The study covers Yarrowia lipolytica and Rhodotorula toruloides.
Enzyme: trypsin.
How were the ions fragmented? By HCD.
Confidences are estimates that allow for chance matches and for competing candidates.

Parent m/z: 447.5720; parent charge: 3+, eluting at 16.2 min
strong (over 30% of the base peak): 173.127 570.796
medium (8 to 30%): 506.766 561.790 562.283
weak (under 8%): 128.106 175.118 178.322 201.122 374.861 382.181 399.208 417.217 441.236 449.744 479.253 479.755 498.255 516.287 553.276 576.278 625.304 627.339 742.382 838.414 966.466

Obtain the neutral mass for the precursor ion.
Computed: 1339.694 Da. Method: (m/z − 1.00728) × 3.

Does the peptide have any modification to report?
No reportable modification.

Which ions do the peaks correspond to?
173.127 = a2 | 175.118 = y1 | 201.122 = b2 | 399.208 = y3-H2O | 417.217 = y3 | 441.236 = y7-NH3^2 | 449.744 = y7^2 | 498.255 = y8-NH3^2 | 506.766 = y8^2 | 516.287 = y4 | 561.790 = y9-H2O^2 | 562.283 = y9-NH3^2 | 570.796 = y9^2 | 627.339 = y10^2 | 742.382 = y6

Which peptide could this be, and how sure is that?
* SIQNRPEVNQR, 0.99

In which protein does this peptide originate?
Kinesin family member 11 (Rt10032_c25g6761, A0A511KT77, Rhodotorula toruloides), residues 463 to 473; number of other genes with the same peptide: 3.

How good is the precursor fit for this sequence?
The computed m/z is 447.5725; the error is therefore -1.1 ppm.

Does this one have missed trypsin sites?
No missed sites.